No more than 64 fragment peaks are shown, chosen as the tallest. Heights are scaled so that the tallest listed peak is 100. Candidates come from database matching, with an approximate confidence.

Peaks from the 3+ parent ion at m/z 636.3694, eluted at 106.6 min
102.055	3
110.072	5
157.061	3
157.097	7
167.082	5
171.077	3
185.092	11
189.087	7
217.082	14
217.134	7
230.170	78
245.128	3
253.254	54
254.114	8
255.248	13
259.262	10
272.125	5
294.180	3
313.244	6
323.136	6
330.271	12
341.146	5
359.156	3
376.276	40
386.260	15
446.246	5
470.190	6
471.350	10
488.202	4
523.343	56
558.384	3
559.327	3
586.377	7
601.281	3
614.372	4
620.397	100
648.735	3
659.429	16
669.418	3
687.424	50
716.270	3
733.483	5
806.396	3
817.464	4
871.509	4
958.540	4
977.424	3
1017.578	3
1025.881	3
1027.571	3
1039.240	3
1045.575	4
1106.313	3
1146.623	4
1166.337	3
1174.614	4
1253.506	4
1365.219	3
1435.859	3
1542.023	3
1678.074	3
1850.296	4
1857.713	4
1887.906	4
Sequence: TDLK[TMT6plex]PSSSELPFK[TMT6plex]
Assignment confidence: almost certain, 99%
Mods: a TMT 6/10/11-plex tag on K4 and a TMT 6/10/11-plex tag on K13; Theoretical neutral mass: 1906.0817 Da; Precursor mass error: +2.4 ppm; Bonds covered: 9 of 12; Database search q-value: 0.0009; Observed mass: 1906.086 Da; Residues the ladder does not order: T1-D2, L3-K4, P5-S6
Peak annotations: 102.055 is imm E; 157.097 is internal PS-CO; 167.082 is internal PS-H2O; 185.092 is internal PS; 189.087 is a2; 217.082 is b2; 217.134 is internal PF-CO; 230.170 is tag ion; 245.128 is internal PF; 254.114 is internal PSS-H2O; 272.125 is internal PSS; 359.156 is internal PSSS; 376.276 is y1; 471.350 is internal LK[TMT6plex]; 488.202 is internal PSSSE; 523.343 is y2; 586.377 is internal DLK[TMT6plex]; 601.281 is internal PSSSEL; 620.397 is y3; 659.429 is a4; 669.418 is b4-H2O; 687.424 is b4; 733.483 is y4; 871.509 is b6; 958.540 is b7; 1017.578 is a8; 1027.571 is b8-H2O; 1045.575 is b8; 1146.623 is a9; 1174.614 is b9

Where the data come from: Sampled organism(s): Mytilus galloprovincialis. The protease here was trypsin. Instrument of acquisition: LTQ Orbitrap Elite.